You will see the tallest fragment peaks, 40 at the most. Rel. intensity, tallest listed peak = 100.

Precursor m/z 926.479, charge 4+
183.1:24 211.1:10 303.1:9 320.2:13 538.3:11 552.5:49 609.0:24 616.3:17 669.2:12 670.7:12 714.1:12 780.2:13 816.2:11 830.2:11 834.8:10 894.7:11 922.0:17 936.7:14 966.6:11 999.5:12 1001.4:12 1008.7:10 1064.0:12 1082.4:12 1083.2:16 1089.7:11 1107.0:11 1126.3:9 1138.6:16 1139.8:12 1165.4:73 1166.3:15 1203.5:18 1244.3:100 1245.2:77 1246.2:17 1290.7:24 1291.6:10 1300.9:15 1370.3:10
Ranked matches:
- PITQDNALLHLPLLYEWLQNSLREGGDSPEQR (confidence 90%)
Modifications: none; Share of listed intensity explained: 54%; Backbone bonds with an ion: 10 of 31; Measured neutral mass: 3701.887 Da; Residues whose order the peaks leave open: P1-I2, T3-N6, A7-L9, P12-L13, Y15-E16, W17-D27, S28-E30, Q31-R32
Fragment ions: 183.1 [a2+]; 211.1 [b2+]; 303.1 [y2+]; 538.3 [b5-NH3+]; 552.5 [b10++]; 609.0 [b11++]; 616.3 [y5+]; 669.2 [b6+]; 714.1 [b13++]; 922.0 [prec-H2O++++]; 936.7 [y16++]; 966.6 [b9+]; 1001.4 [y17++ or b17-NH3++]; 1082.4 [y18++]; 1165.4 [y30+++]; 1244.3 [y21++]; 1300.9 [y22++]

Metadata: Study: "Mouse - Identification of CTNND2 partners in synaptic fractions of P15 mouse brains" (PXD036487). The material is from Mus musculus. Recorded for this sample: strain: Swiss; material: brain synaptic membrane fraction; time: postnatal day 15. Proteins were digested with trypsin. Spectra were acquired by HCD fragmentation; the instrument was Orbitrap Fusion. Low-resolution MS/MS; allow 0.5 m/z on fragment masses.